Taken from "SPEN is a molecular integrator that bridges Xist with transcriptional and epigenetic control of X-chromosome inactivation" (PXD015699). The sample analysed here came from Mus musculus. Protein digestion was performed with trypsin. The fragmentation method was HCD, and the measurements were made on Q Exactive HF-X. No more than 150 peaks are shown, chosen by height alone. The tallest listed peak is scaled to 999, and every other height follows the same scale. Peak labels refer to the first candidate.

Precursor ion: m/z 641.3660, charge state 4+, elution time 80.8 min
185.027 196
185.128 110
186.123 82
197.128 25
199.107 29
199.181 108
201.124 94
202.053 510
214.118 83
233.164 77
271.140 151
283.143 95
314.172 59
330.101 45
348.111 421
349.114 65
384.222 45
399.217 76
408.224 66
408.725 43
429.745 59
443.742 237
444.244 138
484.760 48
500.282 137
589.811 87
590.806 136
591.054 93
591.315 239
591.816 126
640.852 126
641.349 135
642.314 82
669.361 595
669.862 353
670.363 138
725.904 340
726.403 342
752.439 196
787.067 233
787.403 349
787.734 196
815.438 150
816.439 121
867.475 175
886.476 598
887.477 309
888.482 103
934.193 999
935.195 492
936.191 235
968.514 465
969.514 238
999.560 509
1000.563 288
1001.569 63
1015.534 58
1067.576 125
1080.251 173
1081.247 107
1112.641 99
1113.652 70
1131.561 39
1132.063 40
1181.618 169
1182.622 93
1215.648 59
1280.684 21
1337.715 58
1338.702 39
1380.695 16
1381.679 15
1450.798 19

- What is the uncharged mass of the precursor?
  The calculation (m/z − 1.00728) × 4 returns 2561.435 Da.

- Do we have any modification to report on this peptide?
  The answer is no.

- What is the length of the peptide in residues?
  23 amino acid residues.

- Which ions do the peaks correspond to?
  752.439 is y_6 | 968.514 is y_8 +TD | 484.760 is y_8++ | 1067.576 is y_9 +V | 1181.618 is y_10 +N | 591.315 is y_10++ | 1280.684 is y_11 +V | 1337.715 is y_12 +G | 669.361 is y_12++ | 1450.798 is y_13 +L | 725.904 is y_13++ | 815.438 is b_7 | 408.224 is b_7++ | 886.476 is b_8 +A | 443.742 is b_8++ | 999.560 is b_9 +L | 500.282 is b_9++ | 1112.641 is b_10 +I | 399.217 is b_7-H2O++ | 185.128 is int(AL) | 186.123 is int(VN-CO) | 199.107 is int(PT) | 201.124 is int(VT) | 214.118 is int(VN) | 271.140 is int(GVN) | 384.222 is int(LGVN) | 408.725 is b_7++ M+1 | 444.244 is b_8++ M+1 | 591.816 is y_10++ M+1 | 669.862 is y_12++ M+1 | 670.363 is y_12++ M+2 | 726.403 is y_13++ M+1 | 816.439 is b_7 M+1 | 887.477 is b_8 M+1 | 888.482 is b_8 M+2 | 969.514 is y_8 M+1 | 1000.563 is b_9 M+1 | 1001.569 is b_9 M+2 | 1113.652 is b_10 M+1 | 1182.622 is y_10 M+1

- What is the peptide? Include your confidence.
  FREIPTAALILGVNVTDHDVILR
Conf.: 99%

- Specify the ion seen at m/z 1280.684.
  The peak at m/z 1280.684 is assigned to y_11, which represents the last 11 residues (VNVTDHDVILR), charge 1+.

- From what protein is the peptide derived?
  Origin recognition complex subunit 3 (Orc3, Q9JK30), residues 104 to 126.

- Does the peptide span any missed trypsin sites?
  Count: 1. Location: after R2.

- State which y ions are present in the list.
  y6, y8, y9, y10, y11, y12 and y13.